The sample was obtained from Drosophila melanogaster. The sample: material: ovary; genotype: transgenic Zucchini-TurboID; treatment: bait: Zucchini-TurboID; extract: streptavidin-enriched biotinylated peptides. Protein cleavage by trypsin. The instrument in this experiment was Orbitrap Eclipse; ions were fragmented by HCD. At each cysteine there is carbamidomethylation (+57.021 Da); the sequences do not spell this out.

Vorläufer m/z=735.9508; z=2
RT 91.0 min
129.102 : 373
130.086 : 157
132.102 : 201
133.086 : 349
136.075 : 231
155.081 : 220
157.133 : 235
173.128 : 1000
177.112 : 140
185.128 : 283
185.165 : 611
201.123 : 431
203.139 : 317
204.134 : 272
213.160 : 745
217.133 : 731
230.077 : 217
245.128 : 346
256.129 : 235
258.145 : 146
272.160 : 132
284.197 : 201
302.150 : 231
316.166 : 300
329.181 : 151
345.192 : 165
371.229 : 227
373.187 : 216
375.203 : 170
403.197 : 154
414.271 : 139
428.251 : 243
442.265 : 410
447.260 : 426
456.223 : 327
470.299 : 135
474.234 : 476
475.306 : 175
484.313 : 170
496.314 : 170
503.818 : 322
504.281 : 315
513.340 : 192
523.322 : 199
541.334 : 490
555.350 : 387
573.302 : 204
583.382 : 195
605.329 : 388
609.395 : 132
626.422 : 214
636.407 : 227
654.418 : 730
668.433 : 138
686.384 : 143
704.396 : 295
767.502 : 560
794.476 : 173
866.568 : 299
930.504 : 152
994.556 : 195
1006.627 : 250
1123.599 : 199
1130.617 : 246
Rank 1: VLASGLLLVTGPFAL [99%]
Share of listed intensity explained: 49%; Source protein: Large ribosomal subunit protein eL6 (RpL6, Q9V9W3); Organism: Drosophila melanogaster; Precursor neutral mass: 1469.887 Da
Peak assignments:
ion	m/z
y1	132.102
y2-H2O	185.128
a2	185.165
y2	203.139
b2	213.160
int TGP	256.129
int SGL	258.145
int LAS	272.160
b3	284.197
int GPF	302.150
int PFA	316.166
int LASG	329.181
b4	371.229
int GPFA	373.187
int TGPF	403.197
b5	428.251
y4	447.260
y5	504.281
a6	513.340
b6-H2O	523.322
b6	541.334
y6	605.329
a7	626.422
b7-H2O	636.407
b7	654.418
y7-H2O	686.384
y7	704.396
b8	767.502
b9	866.568
b11-H2O	1006.627